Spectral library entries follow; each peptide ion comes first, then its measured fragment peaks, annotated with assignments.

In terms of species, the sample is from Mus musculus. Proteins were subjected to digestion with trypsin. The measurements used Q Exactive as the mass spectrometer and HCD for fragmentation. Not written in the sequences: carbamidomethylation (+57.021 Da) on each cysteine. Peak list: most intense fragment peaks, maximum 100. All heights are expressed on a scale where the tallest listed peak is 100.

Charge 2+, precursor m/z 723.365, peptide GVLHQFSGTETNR
101.272 : 3
102.055 : 18 (imm(E))
110.072 : 100 (imm(H))
115.087 : 8
115.494 : 4
115.502 : 5
120.081 : 7 (imm(F))
129.102 : 31 (a2)
130.087 : 7
136.076 : 7
147.113 : 13
150.066 : 4
155.093 : 8
157.098 : 14 (b2)
158.093 : 4 (y1-NH3)
166.062 : 8
175.119 : 24 (y1)
181.061 : 6
183.078 : 4
183.113 : 5
199.072 : 11
200.104 : 8
201.124 : 4
211.108 : 3
217.083 : 4
223.157 : 10 (LH-CO internal)
226.118 : 19
228.100 : 3
228.135 : 4
234.124 : 6
244.166 : 16
246.182 : 8
248.116 : 4
249.100 : 7
249.136 : 5
251.150 : 29 (LH internal)
259.316 : 4
266.125 : 27 (HQ internal)
270.182 : 4 (b3)
272.138 : 4 (y2-NH3)
285.121 : 5
285.156 : 3
297.156 : 10
300.348 : 4
309.159 : 4
337.152 : 6
362.221 : 6
368.192 : 3
379.209 : 7 (LHQ internal)
379.250 : 24
390.210 : 14 (y3)
407.241 : 41 (b4)
408.189 : 5
424.270 : 13
444.045 : 3
460.251 : 3
476.269 : 3
511.235 : 5 (y9-H2O++)
520.250 : 3 (y9++)
535.302 : 29 (b5)
542.271 : 5
542.771 : 6
547.305 : 4
550.782 : 37
571.260 : 14
571.339 : 4
575.276 : 4
580.260 : 5 (y10-NH3++)
588.774 : 77 (y10++)
602.939 : 3
624.865 : 3
627.792 : 3 (b12-NH3++)
636.813 : 4
637.291 : 4
645.314 : 23 (y11++)
646.326 : 4
658.397 : 7
662.341 : 4
663.336 : 4
667.326 : 4
677.320 : 15 (y6)
682.374 : 7 (b6)
705.831 : 6
706.341 : 9
714.349 : 9 (precursor-H2O++)
714.850 : 24 (precursor-NH3++)
733.374 : 11
764.354 : 42 (y7)
804.403 : 8
875.446 : 17
911.423 : 80 (y8)
983.933 : 4
1003.500 : 6
1021.473 : 5 (y9-H2O)
1022.462 : 12 (y9-NH3)
1039.273 : 6
1039.482 : 82 (y9)
1056.505 : 5 (b10)
1100.562 : 14
1176.533 : 22 (y10)
ID confidence: 99%

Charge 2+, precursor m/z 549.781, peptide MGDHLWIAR
84.045 : 15
84.081 : 9
86.097 : 38 (imm(L/I))
87.056 : 6
92.165 : 3
101.071 : 3
102.055 : 28
104.053 : 53 (imm(M))
110.072 : 68 (imm(H))
112.087 : 5 (imm(R-NH3))
114.066 : 4
116.071 : 3
120.081 : 12
129.066 : 3
129.102 : 12
130.086 : 4
133.043 : 3
136.076 : 8
138.066 : 3
141.066 : 4
141.102 : 3
143.118 : 16
147.113 : 6
156.077 : 4
158.093 : 8 (y1-NH3)
159.092 : 10 (imm(W))
161.074 : 4 (a2)
171.113 : 10
175.119 : 60 (y1)
183.113 : 5
186.124 : 6
189.070 : 8 (b2)
196.091 : 4
197.129 : 22
201.124 : 7
211.108 : 3
215.139 : 25
223.156 : 8 (HL-CO internal)
224.085 : 3
225.099 : 8 (DH-CO internal)
225.124 : 10
229.132 : 9 (y2-NH3)
236.067 : 3
241.082 : 5
243.134 : 7
246.156 : 34 (y2)
251.150 : 12 (HL internal)
253.093 : 13 (DH internal)
259.093 : 7
272.176 : 5 (LW-CO internal)
282.118 : 3
285.157 : 3
292.104 : 4
300.171 : 7 (LW internal)
304.096 : 4 (b3)
310.115 : 14 (GDH internal)
310.176 : 3
314.674 : 3
354.167 : 3
358.159 : 3
359.241 : 27 (y3)
366.175 : 3 (DHL internal)
395.204 : 3
396.134 : 3
398.235 : 49 (y6++)
409.220 : 12
413.161 : 32 (a4)
423.200 : 6 (GDHL internal)
438.229 : 3
441.156 : 27 (b4)
444.747 : 3
455.748 : 14 (y7++)
473.241 : 3
475.255 : 6 (y8-H2O++)
484.260 : 27 (y8++)
508.236 : 3
526.245 : 21 (a5)
540.775 : 10 (precursor-H2O++)
541.275 : 10 (precursor-H2O++ isotope)
545.320 : 100 (y4)
554.239 : 24 (b5)
595.300 : 10
596.302 : 13
628.341 : 9
658.404 : 68 (y5)
712.328 : 4 (a6)
715.362 : 5
724.344 : 6
725.343 : 11
740.317 : 6 (b6)
795.466 : 13 (y6)
836.382 : 4
853.393 : 8
854.392 : 19
910.490 : 5 (y7)
911.478 : 3
924.437 : 3 (b8)
928.482 : 6
967.513 : 17 (y8)
999.516 : 4
ID confidence: 99%